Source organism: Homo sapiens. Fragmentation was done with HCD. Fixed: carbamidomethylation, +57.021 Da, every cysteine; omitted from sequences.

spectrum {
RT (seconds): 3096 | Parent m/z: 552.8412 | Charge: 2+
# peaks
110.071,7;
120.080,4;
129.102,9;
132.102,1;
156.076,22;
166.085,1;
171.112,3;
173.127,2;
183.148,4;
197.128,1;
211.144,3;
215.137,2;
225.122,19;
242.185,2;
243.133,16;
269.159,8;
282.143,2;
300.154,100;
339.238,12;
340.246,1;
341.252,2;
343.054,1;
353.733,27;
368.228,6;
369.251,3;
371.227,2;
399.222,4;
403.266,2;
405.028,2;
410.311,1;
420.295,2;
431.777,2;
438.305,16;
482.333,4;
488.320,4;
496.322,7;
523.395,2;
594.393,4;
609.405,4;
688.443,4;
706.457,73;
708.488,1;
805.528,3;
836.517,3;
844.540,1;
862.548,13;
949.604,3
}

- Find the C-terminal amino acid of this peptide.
  Histidine, written H.

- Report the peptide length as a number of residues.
  The peptide is 10 residues long.

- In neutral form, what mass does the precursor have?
  It comes to 1103.668 Da, via (m/z − 1.00728) × 2.

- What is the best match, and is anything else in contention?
  * [Acetyl]-SIGVPIKVLH [99%]

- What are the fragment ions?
  y1+ (156.076); y2+ (269.159); y3+ (368.228); y4+ (496.322); y5+ (609.405); y6+ (706.457); y6++ (353.733); y7+ (805.528); y7++ (403.266); y8+ (862.548); y8++ (431.777); y9++ (488.320); b2+ (243.133); b3+ (300.154); b4+ (399.222); b8+ (836.517); b9+ (949.604); b2-H2O+ (225.122); b3-H2O+ (282.143); a2+ (215.137); a4+ (371.227); internal IG (171.112); internal PI-CO (183.148); internal VP (197.128); internal PI (211.144); internal IK (242.185); internal PIK (339.238); internal IKV (341.252); internal VPIK (438.305); imm(H) (110.071)

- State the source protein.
  Small nuclear ribonucleoprotein Sm D3 (SNRPD3, P62318), residues 2 to 11.

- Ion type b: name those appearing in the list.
  b2, b3, b4, b8 and b9.